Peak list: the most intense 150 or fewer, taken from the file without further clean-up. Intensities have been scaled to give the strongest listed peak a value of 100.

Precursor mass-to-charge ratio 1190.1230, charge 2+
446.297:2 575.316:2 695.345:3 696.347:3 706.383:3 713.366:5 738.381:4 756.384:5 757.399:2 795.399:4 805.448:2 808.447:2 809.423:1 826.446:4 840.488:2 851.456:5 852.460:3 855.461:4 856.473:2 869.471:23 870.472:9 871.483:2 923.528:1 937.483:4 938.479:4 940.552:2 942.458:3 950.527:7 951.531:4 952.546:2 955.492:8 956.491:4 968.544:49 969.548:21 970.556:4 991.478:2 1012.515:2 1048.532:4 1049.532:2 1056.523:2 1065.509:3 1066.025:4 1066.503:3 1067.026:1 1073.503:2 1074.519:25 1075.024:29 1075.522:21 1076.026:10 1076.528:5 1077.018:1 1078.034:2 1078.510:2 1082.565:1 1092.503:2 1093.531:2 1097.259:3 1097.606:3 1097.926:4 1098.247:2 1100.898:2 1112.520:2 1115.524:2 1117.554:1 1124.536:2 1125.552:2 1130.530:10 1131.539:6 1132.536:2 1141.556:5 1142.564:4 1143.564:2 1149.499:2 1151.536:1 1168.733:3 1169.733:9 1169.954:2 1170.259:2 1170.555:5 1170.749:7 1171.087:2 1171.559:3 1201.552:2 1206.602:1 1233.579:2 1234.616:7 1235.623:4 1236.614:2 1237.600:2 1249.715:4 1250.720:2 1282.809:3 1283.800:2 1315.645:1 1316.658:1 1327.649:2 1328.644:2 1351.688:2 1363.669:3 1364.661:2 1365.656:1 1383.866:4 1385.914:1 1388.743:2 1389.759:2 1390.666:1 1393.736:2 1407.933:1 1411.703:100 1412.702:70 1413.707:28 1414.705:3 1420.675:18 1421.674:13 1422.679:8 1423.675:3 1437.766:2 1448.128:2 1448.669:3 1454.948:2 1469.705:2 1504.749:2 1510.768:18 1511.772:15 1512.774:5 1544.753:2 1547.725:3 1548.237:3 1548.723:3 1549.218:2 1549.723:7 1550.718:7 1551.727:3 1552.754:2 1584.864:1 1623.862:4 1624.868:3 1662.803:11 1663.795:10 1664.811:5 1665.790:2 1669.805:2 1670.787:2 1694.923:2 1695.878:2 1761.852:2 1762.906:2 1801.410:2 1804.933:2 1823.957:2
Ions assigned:
mz,ion
1411.70,y13
1412.70,y13 isotope
968.54,b10
1413.71,y13 2nd isotope
869.47,b9
969.55,b10 isotope
1510.77,y14
1511.77,y14 isotope
1130.53,y10
870.47,b9 isotope
950.53,b10-H2O
1131.54,y10 isotope
1512.77,y14 2nd isotope
851.46,b9-H2O
756.38,b8
951.53,b10-H2O isotope
1623.86,y15
795.40,y7
1249.72,b13
970.56,b10 2nd isotope
738.38,y6
942.46,y8
1414.71,y13 3rd isotope
852.46,b9-H2O isotope
1624.87,y15 isotope
1823.96,y17
871.48,b9 2nd isotope
1132.54,y10 2nd isotope
1694.92,y16
1437.77,b15
940.55,a10
1250.72,b13 isotope
1201.55,y11
1073.50,y9
1804.93,b18
1112.52,y10-H2O
575.32,y5
1584.86,b16
1082.57,y20++
Call: SGAQVIEALVPLAGMFGYATDLR, probability 99%
Modifications: none; Chemical formula: C107H171N27O32S; Calculated monoisotopic mass: 2378.2304 Da; Precursor mass error: +0.4 ppm; Matched intensity: 51%

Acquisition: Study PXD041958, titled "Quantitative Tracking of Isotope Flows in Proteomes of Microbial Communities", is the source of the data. Sample details: organism: acid mine drainage microbial community; material: biofilm; time: time point 0; setting: laboratory bioreactor, 40 °C, aerobic. Cleavage enzyme: trypsin. How were the spectra acquired? On LTQ Orbitrap Velos, using CID.